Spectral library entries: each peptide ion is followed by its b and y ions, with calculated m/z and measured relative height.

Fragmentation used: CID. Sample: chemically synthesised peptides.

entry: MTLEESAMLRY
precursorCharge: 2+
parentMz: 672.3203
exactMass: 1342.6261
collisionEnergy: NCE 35
msms:
  - {moz: 233.095, intensity: 3.7, label: "b2"}
  - {moz: 338.182, intensity: 16.3, label: "y2"}
  - {moz: 346.180, intensity: 1.7, label: "b3"}
  - {moz: 370.692, intensity: 0.1, label: "y6++"}
  - {moz: 435.213, intensity: 0.7, label: "y7++"}
  - {moz: 451.266, intensity: 15.2, label: "y3"}
  - {moz: 475.222, intensity: 5.7, label: "b4"}
  - {moz: 556.276, intensity: 6.5, label: "y9++"}
  - {moz: 581.783, intensity: 100.0, label: "b10++"}
  - {moz: 582.307, intensity: 28.1, label: "y4"}
  - {moz: 604.265, intensity: 5.3, label: "b5"}
  - {moz: 606.800, intensity: 1.6, label: "y10++"}
  - {moz: 653.344, intensity: 7.8, label: "y5"}
  - {moz: 691.297, intensity: 1.7, label: "b6"}
  - {moz: 740.376, intensity: 14.5, label: "y6"}
  - {moz: 762.334, intensity: 3.2, label: "b7"}
  - {moz: 869.419, intensity: 15.4, label: "y7"}
  - {moz: 893.374, intensity: 5.4, label: "b8"}
  - {moz: 998.461, intensity: 10.8, label: "y8"}
  - {moz: 1006.458, intensity: 7.4, label: "b9"}
  - {moz: 1111.545, intensity: 6.4, label: "y9"}
  - {moz: 1162.559, intensity: 5.7, label: "b10"}
  - {moz: 1212.593, intensity: 1.0, label: "y10"}

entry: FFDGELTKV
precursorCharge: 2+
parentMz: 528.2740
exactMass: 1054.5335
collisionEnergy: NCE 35
msms:
  - {moz: 246.181, intensity: 8.9, label: "y2"}
  - {moz: 295.144, intensity: 27.8, label: "b2"}
  - {moz: 295.181, intensity: 27.8, label: "y5++"}
  - {moz: 347.229, intensity: 8.7, label: "y3"}
  - {moz: 410.171, intensity: 13.0, label: "b3"}
  - {moz: 454.740, intensity: 0.9, label: "y8++"}
  - {moz: 460.313, intensity: 14.4, label: "y4"}
  - {moz: 467.193, intensity: 1.3, label: "b4"}
  - {moz: 469.735, intensity: 19.0, label: "b8++"}
  - {moz: 589.356, intensity: 2.1, label: "y5"}
  - {moz: 596.235, intensity: 11.1, label: "b5"}
  - {moz: 646.377, intensity: 17.8, label: "y6"}
  - {moz: 709.319, intensity: 9.5, label: "b6"}
  - {moz: 761.404, intensity: 100.0, label: "y7"}
  - {moz: 810.367, intensity: 25.1, label: "b7"}
  - {moz: 908.472, intensity: 7.5, label: "y8"}
  - {moz: 938.462, intensity: 14.9, label: "b8"}

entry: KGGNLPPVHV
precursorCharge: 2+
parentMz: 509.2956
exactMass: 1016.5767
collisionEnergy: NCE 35
msms:
  - {moz: 186.124, intensity: 0.5, label: "b2"}
  - {moz: 243.145, intensity: 0.2, label: "b3"}
  - {moz: 255.145, intensity: 21.5, label: "y2"}
  - {moz: 274.663, intensity: 0.1, label: "y5++"}
  - {moz: 284.166, intensity: 0.6, label: "b6++"}
  - {moz: 331.205, intensity: 0.1, label: "y6++"}
  - {moz: 332.692, intensity: 0.9, label: "b7++"}
  - {moz: 354.214, intensity: 1.0, label: "y3"}
  - {moz: 357.188, intensity: 0.6, label: "b4"}
  - {moz: 382.227, intensity: 0.3, label: "b8++"}
  - {moz: 388.227, intensity: 0.3, label: "y7++"}
  - {moz: 416.737, intensity: 0.4, label: "y8++"}
  - {moz: 445.248, intensity: 0.4, label: "y9++"}
  - {moz: 450.756, intensity: 100.0, label: "b9++"}
  - {moz: 470.272, intensity: 11.2, label: "b5"}
  - {moz: 548.319, intensity: 27.2, label: "y5"}
  - {moz: 567.325, intensity: 2.7, label: "b6"}
  - {moz: 661.403, intensity: 2.2, label: "y6"}
  - {moz: 664.378, intensity: 1.1, label: "b7"}
  - {moz: 763.446, intensity: 62.2, label: "b8"}
  - {moz: 775.446, intensity: 0.3, label: "y7"}
  - {moz: 832.468, intensity: 1.2, label: "y8"}
  - {moz: 889.489, intensity: 9.5, label: "y9"}
  - {moz: 900.505, intensity: 0.6, label: "b9"}

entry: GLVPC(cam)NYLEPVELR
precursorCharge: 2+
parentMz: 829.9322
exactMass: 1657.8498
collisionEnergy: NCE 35
msms:
  - {moz: 270.181, intensity: 0.4, label: "b3"}
  - {moz: 288.203, intensity: 0.7, label: "y2"}
  - {moz: 367.234, intensity: 0.1, label: "b4"}
  - {moz: 417.246, intensity: 0.4, label: "y3"}
  - {moz: 516.314, intensity: 0.1, label: "y4"}
  - {moz: 527.265, intensity: 0.1, label: "b5"}
  - {moz: 613.367, intensity: 8.3, label: "y5"}
  - {moz: 641.308, intensity: 0.2, label: "b6"}
  - {moz: 646.819, intensity: 0.1, label: "y10++"}
  - {moz: 695.345, intensity: 100.0, label: "y11++"}
  - {moz: 742.409, intensity: 3.8, label: "y6"}
  - {moz: 744.879, intensity: 5.2, label: "y12++"}
  - {moz: 801.421, intensity: 0.4, label: "y13++"}
  - {moz: 804.371, intensity: 0.9, label: "b7"}
  - {moz: 855.493, intensity: 2.4, label: "y7"}
  - {moz: 917.455, intensity: 1.5, label: "b8"}
  - {moz: 1018.557, intensity: 1.3, label: "y8"}
  - {moz: 1046.498, intensity: 4.6, label: "b9"}
  - {moz: 1132.600, intensity: 1.0, label: "y9"}
  - {moz: 1143.550, intensity: 0.1, label: "b10"}
  - {moz: 1242.619, intensity: 0.8, label: "b11"}
  - {moz: 1292.630, intensity: 0.3, label: "y10"}
  - {moz: 1371.661, intensity: 0.6, label: "b12"}
  - {moz: 1389.683, intensity: 8.0, label: "y11"}
  - {moz: 1484.745, intensity: 0.5, label: "b13"}
  - {moz: 1488.752, intensity: 0.1, label: "y12"}

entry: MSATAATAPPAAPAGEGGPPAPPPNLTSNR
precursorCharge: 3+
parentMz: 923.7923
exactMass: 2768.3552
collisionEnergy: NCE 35
msms:
  - {moz: 290.117, intensity: 0.2, label: "b3"}
  - {moz: 376.194, intensity: 0.6, label: "y3"}
  - {moz: 391.165, intensity: 0.1, label: "b4"}
  - {moz: 449.741, intensity: 2.0, label: "y8++"}
  - {moz: 462.202, intensity: 0.4, label: "b5"}
  - {moz: 477.242, intensity: 0.6, label: "y4"}
  - {moz: 498.267, intensity: 13.4, label: "y9++"}
  - {moz: 533.239, intensity: 0.6, label: "b6"}
  - {moz: 590.326, intensity: 0.3, label: "y5"}
  - {moz: 630.838, intensity: 10.9, label: "y12++"}
  - {moz: 634.286, intensity: 1.7, label: "b7"}
  - {moz: 659.349, intensity: 1.3, label: "y13++"}
  - {moz: 705.324, intensity: 14.0, label: "b8"}
  - {moz: 780.892, intensity: 1.1, label: "y16++"}
  - {moz: 801.421, intensity: 1.7, label: "y7"}
  - {moz: 802.376, intensity: 1.5, label: "b9"}
  - {moz: 816.410, intensity: 1.5, label: "y17++"}
  - {moz: 864.937, intensity: 16.6, label: "y18++"}
  - {moz: 898.474, intensity: 1.1, label: "y8"}
  - {moz: 970.466, intensity: 2.2, label: "b11"}
  - {moz: 995.527, intensity: 8.6, label: "y9"}
  - {moz: 1033.027, intensity: 100.0, label: "y22++"}
  - {moz: 1041.503, intensity: 5.1, label: "b12"}
  - {moz: 1154.588, intensity: 1.6, label: "y25++"}
  - {moz: 1163.617, intensity: 1.5, label: "y11"}
  - {moz: 1209.593, intensity: 0.6, label: "b14"}
  - {moz: 1260.670, intensity: 0.9, label: "y12"}
  - {moz: 1317.691, intensity: 0.2, label: "y13"}
  - {moz: 1374.712, intensity: 0.1, label: "y14"}
  - {moz: 1395.657, intensity: 0.5, label: "b16"}
  - {moz: 1509.700, intensity: 3.0, label: "b18"}
  - {moz: 1774.843, intensity: 3.7, label: "b21"}